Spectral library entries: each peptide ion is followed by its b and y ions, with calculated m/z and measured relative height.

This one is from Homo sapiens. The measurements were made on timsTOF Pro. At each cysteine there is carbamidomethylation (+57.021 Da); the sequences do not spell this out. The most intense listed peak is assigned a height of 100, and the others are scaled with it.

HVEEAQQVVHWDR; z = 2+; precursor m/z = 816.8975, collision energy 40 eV
<pre>
(237.135, 60) <b2>
(366.177, 51) <b3>
(476.225, 100) <y3>
(495.220, 62) <b4>
(566.257, 52) <b5>
(613.284, 62) <y4>
(694.315, 37) <b6>
(712.353, 62) <y5>
(811.421, 44) <y6>
(921.442, 54) <b8>
(939.480, 87) <y7>
(1020.511, 32) <b9>
(1138.575, 40) <y9>
(1267.618, 33) <y10>
(1396.660, 12) <y11>
</pre>

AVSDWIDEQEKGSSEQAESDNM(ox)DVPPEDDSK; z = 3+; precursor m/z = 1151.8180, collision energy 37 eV
<pre>
(373.172, 26) <b4>
(464.199, 45) <y4>
(559.251, 47) <b5>
(672.335, 48) <b6>
(689.277, 34) <y12++>
(690.294, 25) <y6>
(787.347, 100) <y7>
(787.362, 73) <b7>
(797.315, 36) <y14++>
(831.368, 6) <b15++>
(832.833, 53) <y15++>
(895.397, 47) <b16++>
(916.405, 8) <b8>
(930.916, 33) <b17++>
(995.437, 36) <b18++>
(1001.442, 6) <y9>
(1140.974, 25) <y21++>
(1148.478, 32) <y10>
(1153.488, 41) <b21++>
(1269.525, 34) <y23++>
(1284.519, 19) <b23++>
(1334.046, 42) <y24++>
(1334.054, 62) <b24++>
(1391.559, 38) <y25++>
(1448.101, 39) <y26++>
(1593.622, 8) <y14>
</pre>

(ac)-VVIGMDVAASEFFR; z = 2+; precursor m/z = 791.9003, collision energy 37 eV
<pre>
(322.187, 24) <y2>
(469.256, 20) <y3>
(542.301, 21) <b5>
(598.298, 13) <y4>
(657.328, 100) <b6>
(685.330, 73) <y5>
(756.367, 47) <y6>
(756.396, 25) <b7>
(827.405, 69) <y7>
(827.433, 20) <b8>
(898.470, 9) <b9>
(926.473, 29) <y8>
(985.502, 9) <b10>
(1041.500, 32) <y9>
(1114.545, 7) <b11>
(1229.562, 24) <y11>
</pre>

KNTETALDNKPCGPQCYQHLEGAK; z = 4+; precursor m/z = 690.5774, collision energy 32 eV
<pre>
(243.145, 30) <b2>
(275.171, 39) <y3>
(327.682, 9) <y6++>
(344.193, 39) <b3>
(404.214, 42) <y4>
(437.219, 36) <b8++>
(473.235, 46) <b4>
(473.243, 46) <y8++>
(517.298, 27) <y5>
(553.258, 49) <y9++>
(574.283, 15) <b5>
(617.288, 46) <y10++>
(645.320, 40) <b6>
(654.357, 50) <y6>
(665.814, 30) <y11++>
(686.830, 42) <b12++>
(694.325, 46) <y12++>
(715.341, 70) <b13++>
(758.404, 52) <b7>
(774.340, 92) <y13++>
(782.416, 99) <y7>
(822.867, 100) <y14++>
(827.896, 35) <b15++>
(873.431, 61) <b8>
(886.914, 38) <y15++>
(907.912, 55) <b16++>
(943.935, 50) <y16++>
(945.479, 40) <y8>
(987.474, 30) <b9>
(1001.449, 41) <y17++>
(1057.991, 40) <y18++>
(1093.510, 37) <y19++>
(1105.510, 31) <y9>
(1144.033, 29) <y20++>
(1208.555, 34) <y21++>
(1387.642, 31) <y12>
(1547.673, 36) <y13>
</pre>

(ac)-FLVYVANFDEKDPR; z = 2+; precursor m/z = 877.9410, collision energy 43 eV
<pre>
(272.172, 93) <y2>
(303.170, 100) <b2>
(387.199, 33) <y3>
(402.239, 68) <b3>
(515.294, 21) <y4>
(565.302, 22) <b4>
(644.336, 19) <y5>
(664.370, 40) <b5>
(735.408, 35) <b6>
(759.363, 10) <y6>
(849.451, 18) <b7>
(906.432, 26) <y7>
(996.519, 5) <b8>
(1020.474, 6) <y8>
(1091.512, 24) <y9>
(1190.580, 32) <y10>
(1452.712, 5) <y12>
(1483.710, 14) <b12>
</pre>

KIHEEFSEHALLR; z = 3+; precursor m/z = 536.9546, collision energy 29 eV
<pre>
(288.203, 26) <y2>
(305.195, 24) <y5++>
(369.716, 12) <y6++>
(379.245, 14) <b3>
(392.703, 15) <b6++>
(401.287, 37) <y3>
(413.233, 17) <y7++>
(436.219, 11) <b7++>
(472.324, 100) <y4>
(486.767, 13) <y8++>
(500.740, 14) <b8++>
(508.288, 25) <b4>
(551.288, 9) <y9++>
(569.270, 17) <b9++>
(604.788, 14) <b10++>
(609.383, 33) <y5>
(615.809, 11) <y10++>
(637.330, 11) <b5>
(661.330, 8) <b11++>
(684.339, 44) <y11++>
(738.426, 32) <y6>
(740.881, 10) <y12++>
(825.458, 29) <y7>
(871.431, 2) <b7>
(972.526, 8) <y8>
(1000.473, 8) <b8>
(1101.569, 20) <y9>
(1230.611, 13) <y10>
</pre>

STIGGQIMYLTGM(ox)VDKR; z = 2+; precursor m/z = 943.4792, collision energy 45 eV
<pre>
(302.171, 45) <b3>
(303.214, 100) <y2>
(359.193, 50) <b4>
(416.214, 90) <b5>
(418.241, 42) <y3>
(517.309, 31) <y4>
(544.273, 85) <b6>
(657.357, 11) <b7>
(664.345, 51) <y5>
(721.366, 51) <y6>
(788.397, 51) <b8>
(822.414, 23) <y7>
(935.498, 26) <y8>
(951.460, 32) <b9>
(1098.561, 39) <y9>
(1165.592, 59) <b11>
(1229.602, 23) <y10>
(1342.686, 27) <y11>
(1527.766, 13) <y13>
</pre>

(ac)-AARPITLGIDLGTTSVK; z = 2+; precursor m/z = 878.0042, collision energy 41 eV
<pre>
(246.181, 83) <y2>
(341.193, 97) <b3>
(434.261, 78) <y4>
(535.309, 34) <y5>
(551.330, 48) <b5>
(592.330, 76) <y6>
(652.378, 85) <b6>
(705.414, 100) <y7>
(765.462, 49) <b7>
(820.441, 25) <y8>
(822.483, 53) <b8>
(935.567, 28) <b9>
(990.547, 56) <y10>
(1050.594, 71) <b10>
(1103.631, 26) <y11>
(1163.678, 40) <b11>
(1220.700, 46) <b12>
(1321.747, 53) <b13>
(1422.795, 29) <b14>
</pre>

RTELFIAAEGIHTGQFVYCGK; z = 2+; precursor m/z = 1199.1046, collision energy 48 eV
<pre>
(364.165, 51) <y3>
(527.228, 68) <y4>
(626.297, 26) <y5>
(647.351, 62) <b5>
(760.435, 29) <b6>
(773.365, 55) <y6>
(902.509, 100) <b8>
(958.445, 11) <y8>
(1031.552, 59) <b9>
(1059.493, 51) <y9>
(1196.552, 11) <y10>
(1201.658, 27) <b11>
</pre>

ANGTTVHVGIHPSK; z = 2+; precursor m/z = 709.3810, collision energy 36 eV
<pre>
(234.145, 18) <y2>
(331.198, 100) <y3>
(344.156, 20) <b4>
(445.204, 14) <b5>
(468.257, 36) <y4>
(544.273, 25) <b6>
(581.341, 14) <y5>
(638.362, 34) <y6>
(681.331, 17) <b7>
(737.430, 23) <y7>
(780.400, 30) <b8>
(837.421, 21) <b9>
(874.489, 16) <y8>
(950.505, 10) <b10>
(973.558, 24) <y9>
(1074.605, 13) <y10>
(1087.564, 11) <b11>
(1175.653, 17) <y11>
(1232.675, 13) <y12>
</pre>

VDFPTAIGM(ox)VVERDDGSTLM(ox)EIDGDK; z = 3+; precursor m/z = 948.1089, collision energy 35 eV
<pre>
(319.161, 26) <y3>
(362.171, 67) <b3>
(744.393, 64) <b7>
(823.350, 23) <y7>
(848.870, 69) <y15++>
(898.404, 59) <y16++>
(947.939, 100) <y17++>
(948.450, 59) <b9>
(1049.967, 56) <y19++>
(1106.509, 27) <y20++>
(1241.078, 57) <y23++>
(1314.612, 21) <y24++>
</pre>

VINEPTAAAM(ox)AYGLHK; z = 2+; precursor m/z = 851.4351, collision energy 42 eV
<pre>
(327.203, 42) <b3>
(397.256, 100) <y3>
(454.277, 32) <y4>
(456.245, 65) <b4>
(617.341, 65) <y5>
(654.346, 31) <b6>
(688.378, 51) <y6>
(725.383, 67) <b7>
(906.450, 30) <y8>
(977.487, 25) <y9>
(1048.524, 31) <y10>
</pre>

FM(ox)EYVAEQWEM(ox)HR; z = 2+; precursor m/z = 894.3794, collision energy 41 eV
<pre>
(295.111, 70) <b2>
(312.178, 30) <y2>
(424.154, 90) <b3>
(459.213, 25) <y3>
(587.217, 100) <b4>
(588.256, 61) <y4>
(686.285, 15) <b5>
(757.323, 27) <b6>
(774.335, 40) <y5>
(886.365, 7) <b7>
(902.394, 36) <y6>
(1031.436, 42) <y7>
(1102.474, 48) <y8>
(1200.503, 14) <b9>
(1201.542, 45) <y9>
(1493.648, 33) <y11>
</pre>

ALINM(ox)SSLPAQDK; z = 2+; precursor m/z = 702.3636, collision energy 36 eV
<pre>
(262.140, 38) <y2>
(298.213, 62) <b3>
(390.198, 23) <y3>
(461.235, 9) <y4>
(558.288, 100) <y5>
(559.291, 46) <b5>
(671.372, 51) <y6>
(733.355, 9) <b7>
(758.404, 72) <y7>
(845.436, 99) <y8>
(846.439, 25) <b8>
(992.472, 56) <y9>
(1106.515, 37) <y10>
(1219.599, 9) <y11>
(1257.614, 39) <b12>
</pre>